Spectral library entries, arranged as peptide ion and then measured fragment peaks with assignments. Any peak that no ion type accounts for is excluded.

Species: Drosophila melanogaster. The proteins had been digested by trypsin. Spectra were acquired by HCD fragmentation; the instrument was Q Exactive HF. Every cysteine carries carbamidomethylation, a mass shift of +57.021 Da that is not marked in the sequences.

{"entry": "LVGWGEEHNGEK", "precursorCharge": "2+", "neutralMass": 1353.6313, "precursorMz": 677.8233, "mz": [110.0713,129.1027,130.0865,147.1131,159.0918,185.1650,213.1591,216.1139,244.1095,270.1812,447.2233,450.1951,534.7319,543.2374,571.7499,584.2828,612.2870,621.2905,695.3171,696.2866,713.3264,881.3896,899.3850,1085.4636,1142.4847], "intensity": [155,263,63,252,386,1000,347,201,89,186,56,48,49,90,253,104,58,167,58,52,96,53,696,66,457], "ion": ["immonium H","y1-18","y1-17","y1","immonium W","a2","b2","int. GW-28","int. GW","b3","y4","y8^2","y9-17^2","y9^2","y10^2","y5","y11-18^2","y11^2","y6-18","y6-17","y6","y8-18","y8","y9","y10"]}
Match probability: 99%